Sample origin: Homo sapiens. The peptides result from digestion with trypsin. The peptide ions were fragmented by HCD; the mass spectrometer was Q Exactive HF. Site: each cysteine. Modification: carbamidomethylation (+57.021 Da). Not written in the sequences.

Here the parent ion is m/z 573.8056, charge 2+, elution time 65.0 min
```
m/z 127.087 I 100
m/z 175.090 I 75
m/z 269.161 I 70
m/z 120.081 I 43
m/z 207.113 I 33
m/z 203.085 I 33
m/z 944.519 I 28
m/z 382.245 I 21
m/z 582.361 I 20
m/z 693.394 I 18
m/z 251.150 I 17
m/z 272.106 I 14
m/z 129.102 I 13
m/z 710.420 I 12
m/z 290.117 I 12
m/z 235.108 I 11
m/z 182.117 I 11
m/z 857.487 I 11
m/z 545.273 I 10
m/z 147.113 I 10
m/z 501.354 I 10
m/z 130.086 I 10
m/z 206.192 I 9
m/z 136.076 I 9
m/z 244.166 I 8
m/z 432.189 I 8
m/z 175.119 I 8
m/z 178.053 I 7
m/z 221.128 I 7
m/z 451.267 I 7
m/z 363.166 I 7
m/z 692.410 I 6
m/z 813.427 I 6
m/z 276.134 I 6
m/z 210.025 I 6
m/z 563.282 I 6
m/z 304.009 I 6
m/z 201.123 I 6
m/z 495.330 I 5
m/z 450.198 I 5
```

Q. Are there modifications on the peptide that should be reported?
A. None.

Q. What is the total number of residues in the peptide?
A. Peptide length = 10 residues.

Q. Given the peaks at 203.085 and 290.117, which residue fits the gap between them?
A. Observed 87.032, residue mass 87.032, matched to serine (S).

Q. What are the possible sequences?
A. AMSFQSIIHL, probability 99%

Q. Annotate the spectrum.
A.
175.090,a(2)
269.161,y(2)
120.081,imm(F)
207.113,internal-SF-CO
203.085,b(2)
944.519,y(8)
382.245,y(3)
582.361,y(5)
693.394,y(6)-NH3
251.150,y(2)-H2O
272.106,b(3)-H2O
710.420,y(6)
290.117,b(3)
235.108,internal-SF
857.487,y(7)
451.267,internal-SIIH
363.166,internal-SFQ
692.410,y(6)-H2O
276.134,internal-FQ
201.123,internal-SI
495.330,y(4)
450.198,internal-SFQS

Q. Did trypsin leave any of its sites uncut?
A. No missed sites.

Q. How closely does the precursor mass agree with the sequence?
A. Since the calculated m/z is 573.8024, the error works out to +5.5 ppm.

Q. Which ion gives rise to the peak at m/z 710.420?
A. m/z 710.420 is due to y(6), that is, the last 6 residues (QSIIHL), charge 1+.